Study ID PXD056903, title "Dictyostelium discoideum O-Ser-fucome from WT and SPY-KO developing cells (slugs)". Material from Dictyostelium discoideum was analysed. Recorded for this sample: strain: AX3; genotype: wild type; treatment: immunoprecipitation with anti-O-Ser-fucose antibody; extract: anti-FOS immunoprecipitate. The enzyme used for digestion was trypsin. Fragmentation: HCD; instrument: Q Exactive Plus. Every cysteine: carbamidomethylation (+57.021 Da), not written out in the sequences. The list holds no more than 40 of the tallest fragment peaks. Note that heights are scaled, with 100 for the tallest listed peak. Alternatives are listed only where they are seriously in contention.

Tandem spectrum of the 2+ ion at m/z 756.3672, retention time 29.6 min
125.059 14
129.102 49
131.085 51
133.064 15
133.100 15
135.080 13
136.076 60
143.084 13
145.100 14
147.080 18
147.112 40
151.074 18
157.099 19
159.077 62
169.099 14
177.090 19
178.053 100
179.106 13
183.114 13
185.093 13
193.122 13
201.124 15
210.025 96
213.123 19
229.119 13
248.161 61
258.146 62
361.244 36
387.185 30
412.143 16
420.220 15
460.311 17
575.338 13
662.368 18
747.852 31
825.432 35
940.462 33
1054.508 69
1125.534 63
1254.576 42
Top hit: TGVEANDYSDVITK (99%)
Formula: C64H102N16O26; Calculated mass: 1510.7151 Da; Precursor error: +3.1 ppm; Explained intensity: 59%; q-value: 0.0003; Measured neutral mass: 1510.720 Da
Annotated peaks:
129.102  y1-H2O
136.076  Imm-Y
147.112  y1
159.077  b2
201.124  VE-CO internal
229.119  VE internal
248.161  y2
258.146  b3
361.244  y3
387.185  b4
460.311  y4
575.338  y5
662.368  y6
747.852  precursor-NH3(2+)
825.432  y7
940.462  y8
1054.508  y9
1125.534  y10
1254.576  y11